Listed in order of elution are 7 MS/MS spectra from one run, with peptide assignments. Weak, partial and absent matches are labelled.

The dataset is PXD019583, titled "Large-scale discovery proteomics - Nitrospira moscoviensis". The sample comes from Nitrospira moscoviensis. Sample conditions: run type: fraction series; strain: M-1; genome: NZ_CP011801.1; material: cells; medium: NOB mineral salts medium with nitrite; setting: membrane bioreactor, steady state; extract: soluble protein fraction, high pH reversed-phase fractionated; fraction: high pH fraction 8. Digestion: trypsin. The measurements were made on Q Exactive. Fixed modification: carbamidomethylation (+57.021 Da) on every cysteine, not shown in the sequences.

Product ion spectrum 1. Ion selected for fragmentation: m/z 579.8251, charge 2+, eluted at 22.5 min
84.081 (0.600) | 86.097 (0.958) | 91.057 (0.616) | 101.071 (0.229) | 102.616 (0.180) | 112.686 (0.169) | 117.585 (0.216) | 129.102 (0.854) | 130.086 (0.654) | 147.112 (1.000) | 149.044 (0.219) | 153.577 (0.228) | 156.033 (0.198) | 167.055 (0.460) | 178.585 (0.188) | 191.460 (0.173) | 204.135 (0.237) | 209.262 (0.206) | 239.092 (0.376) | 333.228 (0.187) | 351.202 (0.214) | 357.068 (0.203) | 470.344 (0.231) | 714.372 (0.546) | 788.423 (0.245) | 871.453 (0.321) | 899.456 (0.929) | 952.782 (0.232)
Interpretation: IRVETDGQLK
ID confidence: 0.90
Cleavages seen: 3 of 9
Assignments:
84.081 (0.600) [immonium K-NH3] | 86.097 (0.958) [immonium L/I] | 91.057 (0.616) [?] | 101.071 (0.229) [immonium Q] | 102.616 (0.180) [?] | 112.686 (0.169) [?] | 117.585 (0.216) [?] | 129.102 (0.854) [y1-H2O] | 130.086 (0.654) [y1-NH3] | 147.112 (1.000) [y1] | 149.044 (0.219) [?] | 153.577 (0.228) [?] | 156.033 (0.198) [?] | 167.055 (0.460) [?] | 178.585 (0.188) [?] | 191.460 (0.173) [?] | 204.135 (0.237) [?] | 209.262 (0.206) [?] | 239.092 (0.376) [?] | 333.228 (0.187) [?] | 351.202 (0.214) [?] | 357.068 (0.203) [?] | 470.344 (0.231) [?] | 714.372 (0.546) [b6] | 788.423 (0.245) [?] | 871.453 (0.321) [y8-H2O] | 899.456 (0.929) [b8] | 952.782 (0.232) [?]

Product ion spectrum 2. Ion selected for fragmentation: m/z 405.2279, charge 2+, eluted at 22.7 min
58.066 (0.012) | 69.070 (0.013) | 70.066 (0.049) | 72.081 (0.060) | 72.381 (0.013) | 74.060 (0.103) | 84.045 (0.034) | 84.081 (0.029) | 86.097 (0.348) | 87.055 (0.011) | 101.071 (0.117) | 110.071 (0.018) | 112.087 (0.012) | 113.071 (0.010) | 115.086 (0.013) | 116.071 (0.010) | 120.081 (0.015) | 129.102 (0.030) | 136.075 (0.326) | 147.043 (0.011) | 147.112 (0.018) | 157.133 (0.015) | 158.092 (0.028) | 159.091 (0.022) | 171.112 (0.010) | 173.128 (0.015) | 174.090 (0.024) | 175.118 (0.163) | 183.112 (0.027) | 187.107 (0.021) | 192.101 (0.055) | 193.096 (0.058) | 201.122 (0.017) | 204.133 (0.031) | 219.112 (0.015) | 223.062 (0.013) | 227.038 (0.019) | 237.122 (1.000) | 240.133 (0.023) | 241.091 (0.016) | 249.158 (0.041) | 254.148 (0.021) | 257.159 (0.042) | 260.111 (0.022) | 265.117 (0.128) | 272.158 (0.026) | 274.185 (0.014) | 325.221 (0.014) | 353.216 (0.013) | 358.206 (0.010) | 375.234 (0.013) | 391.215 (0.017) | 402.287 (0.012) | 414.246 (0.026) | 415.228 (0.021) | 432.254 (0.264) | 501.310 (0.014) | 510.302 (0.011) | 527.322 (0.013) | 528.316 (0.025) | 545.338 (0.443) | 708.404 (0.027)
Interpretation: TYLGTVR
ID confidence: 0.99
Cleavages seen: 6 of 6
Assignments:
58.066 (0.012) [?] | 69.070 (0.013) [?] | 70.066 (0.049) [?] | 72.081 (0.060) [immonium V] | 72.381 (0.013) [?] | 74.060 (0.103) [a1] | 84.045 (0.034) [?] | 84.081 (0.029) [?] | 86.097 (0.348) [immonium L/I] | 87.055 (0.011) [?] | 101.071 (0.117) [?] | 110.071 (0.018) [?] | 112.087 (0.012) [immonium R-NH3] | 113.071 (0.010) [?] | 115.086 (0.013) [?] | 116.071 (0.010) [?] | 120.081 (0.015) [?] | 129.102 (0.030) [?] | 136.075 (0.326) [immonium Y] | 147.043 (0.011) [?] | 147.112 (0.018) [?] | 157.133 (0.015) [?] | 158.092 (0.028) [y1-NH3] | 159.091 (0.022) [?] | 171.112 (0.010) [internal LG] | 173.128 (0.015) [internal TV-CO] | 174.090 (0.024) [?] | 175.118 (0.163) [y1] | 183.112 (0.027) [internal TV-H2O] | 187.107 (0.021) [?] | 192.101 (0.055) [?] | 193.096 (0.058) [?] | 201.122 (0.017) [internal TV] | 204.133 (0.031) [?] | 219.112 (0.015) [?] | 223.062 (0.013) [?] | 227.038 (0.019) [?] | 237.122 (1.000) [a2] | 240.133 (0.023) [?] | 241.091 (0.016) [?] | 249.158 (0.041) [?] | 254.148 (0.021) [internal LGT-H2O] | 257.159 (0.042) [y2-NH3] | 260.111 (0.022) [?] | 265.117 (0.128) [b2] | 272.158 (0.026) [internal LGT] | 274.185 (0.014) [y2] | 325.221 (0.014) [?] | 353.216 (0.013) [?] | 358.206 (0.010) [y3-NH3] | 375.234 (0.013) [y3] | 391.215 (0.017) [?] | 402.287 (0.012) [?] | 414.246 (0.026) [y4-H2O] | 415.228 (0.021) [y4-NH3] | 432.254 (0.264) [y4] | 501.310 (0.014) [?] | 510.302 (0.011) [?] | 527.322 (0.013) [y5-H2O] | 528.316 (0.025) [y5-NH3] | 545.338 (0.443) [y5] | 708.404 (0.027) [y6]

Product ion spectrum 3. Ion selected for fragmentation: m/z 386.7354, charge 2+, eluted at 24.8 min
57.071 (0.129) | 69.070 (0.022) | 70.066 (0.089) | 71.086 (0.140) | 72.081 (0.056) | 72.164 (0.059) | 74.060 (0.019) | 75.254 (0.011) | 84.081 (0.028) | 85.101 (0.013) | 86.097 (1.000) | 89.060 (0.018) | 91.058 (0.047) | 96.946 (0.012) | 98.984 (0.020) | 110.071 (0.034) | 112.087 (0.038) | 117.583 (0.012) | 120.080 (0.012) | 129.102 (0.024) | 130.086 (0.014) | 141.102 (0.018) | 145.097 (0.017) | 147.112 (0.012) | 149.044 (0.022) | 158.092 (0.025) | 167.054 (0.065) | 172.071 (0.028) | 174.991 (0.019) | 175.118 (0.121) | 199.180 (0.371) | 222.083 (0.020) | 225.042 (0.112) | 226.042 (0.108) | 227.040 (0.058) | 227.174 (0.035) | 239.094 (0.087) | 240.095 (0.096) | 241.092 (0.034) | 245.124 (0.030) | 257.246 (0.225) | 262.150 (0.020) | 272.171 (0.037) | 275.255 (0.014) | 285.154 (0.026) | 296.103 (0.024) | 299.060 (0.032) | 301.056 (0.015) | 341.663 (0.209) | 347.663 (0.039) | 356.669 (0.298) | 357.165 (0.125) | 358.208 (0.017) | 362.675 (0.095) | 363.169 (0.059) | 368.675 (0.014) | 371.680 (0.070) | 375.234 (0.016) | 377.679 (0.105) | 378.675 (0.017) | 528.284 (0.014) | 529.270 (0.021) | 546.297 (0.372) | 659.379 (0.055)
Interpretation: LIGNLSR
ID confidence: 0.99
Cleavages seen: 5 of 6
Assignments:
57.071 (0.129) [?] | 69.070 (0.022) [?] | 70.066 (0.089) [?] | 71.086 (0.140) [?] | 72.081 (0.056) [?] | 72.164 (0.059) [?] | 74.060 (0.019) [?] | 75.254 (0.011) [?] | 84.081 (0.028) [?] | 85.101 (0.013) [?] | 86.097 (1.000) [immonium L/I] | 89.060 (0.018) [?] | 91.058 (0.047) [?] | 96.946 (0.012) [?] | 98.984 (0.020) [?] | 110.071 (0.034) [?] | 112.087 (0.038) [immonium R-NH3] | 117.583 (0.012) [?] | 120.080 (0.012) [?] | 129.102 (0.024) [?] | 130.086 (0.014) [?] | 141.102 (0.018) [?] | 145.097 (0.017) [?] | 147.112 (0.012) [?] | 149.044 (0.022) [?] | 158.092 (0.025) [y1-NH3] | 167.054 (0.065) [?] | 172.071 (0.028) [internal GN] | 174.991 (0.019) [?] | 175.118 (0.121) [y1] | 199.180 (0.371) [a2] | 222.083 (0.020) [?] | 225.042 (0.112) [?] | 226.042 (0.108) [?] | 227.040 (0.058) [?] | 227.174 (0.035) [b2] | 239.094 (0.087) [?] | 240.095 (0.096) [?] | 241.092 (0.034) [?] | 245.124 (0.030) [y2-NH3] | 257.246 (0.225) [?] | 262.150 (0.020) [y2] | 272.171 (0.037) [?] | 275.255 (0.014) [?] | 285.154 (0.026) [internal IGN] | 296.103 (0.024) [?] | 299.060 (0.032) [?] | 301.056 (0.015) [?] | 341.663 (0.209) [?] | 347.663 (0.039) [?] | 356.669 (0.298) [?] | 357.165 (0.125) [?] | 358.208 (0.017) [y3-NH3] | 362.675 (0.095) [?] | 363.169 (0.059) [?] | 368.675 (0.014) [?] | 371.680 (0.070) [?] | 375.234 (0.016) [y3] | 377.679 (0.105) [?] | 378.675 (0.017) [?] | 528.284 (0.014) [y5-H2O] | 529.270 (0.021) [y5-NH3] | 546.297 (0.372) [y5] | 659.379 (0.055) [y6]

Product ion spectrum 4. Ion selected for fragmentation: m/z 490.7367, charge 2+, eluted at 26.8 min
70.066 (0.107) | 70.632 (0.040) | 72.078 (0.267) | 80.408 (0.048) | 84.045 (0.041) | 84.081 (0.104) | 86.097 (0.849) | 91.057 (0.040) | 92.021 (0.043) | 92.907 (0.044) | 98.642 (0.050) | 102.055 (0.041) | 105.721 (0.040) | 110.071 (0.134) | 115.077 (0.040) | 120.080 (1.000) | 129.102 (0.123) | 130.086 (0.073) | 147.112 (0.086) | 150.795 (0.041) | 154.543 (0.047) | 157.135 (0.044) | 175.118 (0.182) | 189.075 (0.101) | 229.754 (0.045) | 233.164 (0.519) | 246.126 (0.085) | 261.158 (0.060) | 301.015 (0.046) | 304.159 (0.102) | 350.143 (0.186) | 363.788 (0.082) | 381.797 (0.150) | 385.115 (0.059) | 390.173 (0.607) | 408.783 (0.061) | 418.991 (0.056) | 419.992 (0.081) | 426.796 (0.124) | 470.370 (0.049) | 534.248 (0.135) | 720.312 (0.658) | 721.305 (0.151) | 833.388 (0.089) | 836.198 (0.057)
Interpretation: FLGETEER
ID confidence: 0.99
Cleavages seen: 5 of 7
Assignments:
70.066 (0.107) [?] | 70.632 (0.040) [?] | 72.078 (0.267) [?] | 80.408 (0.048) [?] | 84.045 (0.041) [immonium E-H2O] | 84.081 (0.104) [?] | 86.097 (0.849) [immonium L/I] | 91.057 (0.040) [?] | 92.021 (0.043) [?] | 92.907 (0.044) [?] | 98.642 (0.050) [?] | 102.055 (0.041) [immonium E] | 105.721 (0.040) [?] | 110.071 (0.134) [?] | 115.077 (0.040) [?] | 120.080 (1.000) [immonium F] | 129.102 (0.123) [?] | 130.086 (0.073) [?] | 147.112 (0.086) [?] | 150.795 (0.041) [?] | 154.543 (0.047) [?] | 157.135 (0.044) [?] | 175.118 (0.182) [y1] | 189.075 (0.101) [?] | 229.754 (0.045) [?] | 233.164 (0.519) [a2] | 246.126 (0.085) [?] | 261.158 (0.060) [b2] | 301.015 (0.046) [?] | 304.159 (0.102) [y2] | 350.143 (0.186) [?] | 363.788 (0.082) [?] | 381.797 (0.150) [?] | 385.115 (0.059) [?] | 390.173 (0.607) [?] | 408.783 (0.061) [?] | 418.991 (0.056) [?] | 419.992 (0.081) [?] | 426.796 (0.124) [?] | 470.370 (0.049) [?] | 534.248 (0.135) [y4] | 720.312 (0.658) [y6] | 721.305 (0.151) [?] | 833.388 (0.089) [y7] | 836.198 (0.057) [?]

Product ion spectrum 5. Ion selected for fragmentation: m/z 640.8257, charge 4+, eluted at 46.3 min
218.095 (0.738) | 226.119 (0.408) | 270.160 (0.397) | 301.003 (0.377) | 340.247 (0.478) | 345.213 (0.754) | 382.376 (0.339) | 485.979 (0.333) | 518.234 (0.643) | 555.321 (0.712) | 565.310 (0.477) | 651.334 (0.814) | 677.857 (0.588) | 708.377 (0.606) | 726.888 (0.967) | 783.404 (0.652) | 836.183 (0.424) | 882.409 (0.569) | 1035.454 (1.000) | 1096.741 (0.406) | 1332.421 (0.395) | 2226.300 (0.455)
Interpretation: NEVHPFASIGGPPQHLGYKGEPTK
ID confidence: 0.60
Assignments:
218.095 (0.738) [?] | 226.119 (0.408) [?] | 270.160 (0.397) [?] | 301.003 (0.377) [?] | 340.247 (0.478) [?] | 345.213 (0.754) [y3] | 382.376 (0.339) [?] | 485.979 (0.333) [?] | 518.234 (0.643) [?] | 555.321 (0.712) [?] | 565.310 (0.477) [y10++] | 651.334 (0.814) [?] | 677.857 (0.588) [y12++] | 708.377 (0.606) [?] | 726.888 (0.967) [?] | 783.404 (0.652) [y15++] | 836.183 (0.424) [?] | 882.409 (0.569) [b8] | 1035.454 (1.000) [?] | 1096.741 (0.406) [?] | 1332.421 (0.395) [?] | 2226.300 (0.455) [?]

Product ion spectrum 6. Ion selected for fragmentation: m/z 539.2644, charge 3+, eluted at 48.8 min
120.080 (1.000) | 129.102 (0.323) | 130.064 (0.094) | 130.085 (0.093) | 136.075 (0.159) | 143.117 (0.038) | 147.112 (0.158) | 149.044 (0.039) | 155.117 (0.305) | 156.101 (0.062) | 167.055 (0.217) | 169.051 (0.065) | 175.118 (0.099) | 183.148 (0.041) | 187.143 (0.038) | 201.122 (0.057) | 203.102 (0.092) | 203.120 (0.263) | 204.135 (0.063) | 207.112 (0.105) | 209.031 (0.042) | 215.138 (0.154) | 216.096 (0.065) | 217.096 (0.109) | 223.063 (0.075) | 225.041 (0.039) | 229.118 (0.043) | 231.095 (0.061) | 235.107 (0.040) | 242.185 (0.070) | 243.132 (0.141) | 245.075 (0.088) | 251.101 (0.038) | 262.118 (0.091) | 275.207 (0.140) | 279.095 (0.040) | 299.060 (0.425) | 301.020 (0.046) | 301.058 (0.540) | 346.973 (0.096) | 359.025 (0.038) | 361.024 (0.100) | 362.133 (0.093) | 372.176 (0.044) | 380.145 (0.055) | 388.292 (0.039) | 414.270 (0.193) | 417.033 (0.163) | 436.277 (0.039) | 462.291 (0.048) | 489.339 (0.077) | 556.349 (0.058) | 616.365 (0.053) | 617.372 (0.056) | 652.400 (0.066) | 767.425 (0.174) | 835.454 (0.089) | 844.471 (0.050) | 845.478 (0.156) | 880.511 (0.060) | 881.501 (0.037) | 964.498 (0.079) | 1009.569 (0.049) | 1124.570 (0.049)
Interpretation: FNTEDEIDYTIKK
ID confidence: 0.99
Cleavages seen: 9 of 12
Assignments:
120.080 (1.000) [immonium F] | 129.102 (0.323) [y1-H2O] | 130.064 (0.094) [?] | 130.085 (0.093) [y1-NH3] | 136.075 (0.159) [immonium Y] | 143.117 (0.038) [?] | 147.112 (0.158) [y1] | 149.044 (0.039) [?] | 155.117 (0.305) [?] | 156.101 (0.062) [?] | 167.055 (0.217) [?] | 169.051 (0.065) [?] | 175.118 (0.099) [?] | 183.148 (0.041) [?] | 187.143 (0.038) [?] | 201.122 (0.057) [?] | 203.102 (0.092) [?] | 203.120 (0.263) [?] | 204.135 (0.063) [?] | 207.112 (0.105) [?] | 209.031 (0.042) [?] | 215.138 (0.154) [?] | 216.096 (0.065) [?] | 217.096 (0.109) [?] | 223.063 (0.075) [?] | 225.041 (0.039) [?] | 229.118 (0.043) [?] | 231.095 (0.061) [?] | 235.107 (0.040) [?] | 242.185 (0.070) [?] | 243.132 (0.141) [?] | 245.075 (0.088) [?] | 251.101 (0.038) [?] | 262.118 (0.091) [b2] | 275.207 (0.140) [y2] | 279.095 (0.040) [?] | 299.060 (0.425) [?] | 301.020 (0.046) [?] | 301.058 (0.540) [?] | 346.973 (0.096) [?] | 359.025 (0.038) [?] | 361.024 (0.100) [?] | 362.133 (0.093) [internal DYT-H2O] | 372.176 (0.044) [?] | 380.145 (0.055) [internal DYT] | 388.292 (0.039) [y3] | 414.270 (0.193) [?] | 417.033 (0.163) [?] | 436.277 (0.039) [?] | 462.291 (0.048) [?] | 489.339 (0.077) [y4] | 556.349 (0.058) [?] | 616.365 (0.053) [?] | 617.372 (0.056) [?] | 652.400 (0.066) [y5] | 767.425 (0.174) [y6] | 835.454 (0.089) [?] | 844.471 (0.050) [?] | 845.478 (0.156) [?] | 880.511 (0.060) [y7] | 881.501 (0.037) [?] | 964.498 (0.079) [?] | 1009.569 (0.049) [?] | 1124.570 (0.049) [y9]

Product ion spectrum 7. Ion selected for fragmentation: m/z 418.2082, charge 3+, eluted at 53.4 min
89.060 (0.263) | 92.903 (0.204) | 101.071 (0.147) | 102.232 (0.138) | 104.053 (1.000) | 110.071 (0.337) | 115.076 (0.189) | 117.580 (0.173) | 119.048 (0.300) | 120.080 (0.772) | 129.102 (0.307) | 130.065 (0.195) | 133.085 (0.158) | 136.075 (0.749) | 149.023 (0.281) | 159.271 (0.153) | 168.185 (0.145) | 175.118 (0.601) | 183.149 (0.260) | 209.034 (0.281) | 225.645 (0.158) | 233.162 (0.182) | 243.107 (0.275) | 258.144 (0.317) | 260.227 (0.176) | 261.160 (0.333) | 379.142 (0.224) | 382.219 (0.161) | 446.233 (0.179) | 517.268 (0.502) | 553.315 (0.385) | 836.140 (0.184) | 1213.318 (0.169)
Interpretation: LFACLMAGNQK
ID confidence: 0.90
Cleavages seen: 3 of 10
Assignments:
89.060 (0.263) [?] | 92.903 (0.204) [?] | 101.071 (0.147) [immonium Q] | 102.232 (0.138) [?] | 104.053 (1.000) [immonium M] | 110.071 (0.337) [?] | 115.076 (0.189) [?] | 117.580 (0.173) [?] | 119.048 (0.300) [?] | 120.080 (0.772) [immonium F] | 129.102 (0.307) [y1-H2O] | 130.065 (0.195) [?] | 133.085 (0.158) [?] | 136.075 (0.749) [?] | 149.023 (0.281) [?] | 159.271 (0.153) [?] | 168.185 (0.145) [?] | 175.118 (0.601) [?] | 183.149 (0.260) [?] | 209.034 (0.281) [?] | 225.645 (0.158) [?] | 233.162 (0.182) [a2] | 243.107 (0.275) [internal AGN] | 258.144 (0.317) [y2-NH3] | 260.227 (0.176) [?] | 261.160 (0.333) [b2] | 379.142 (0.224) [internal FAC] | 382.219 (0.161) [?] | 446.233 (0.179) [y4] | 517.268 (0.502) [y5] | 553.315 (0.385) [?] | 836.140 (0.184) [?] | 1213.318 (0.169) [?]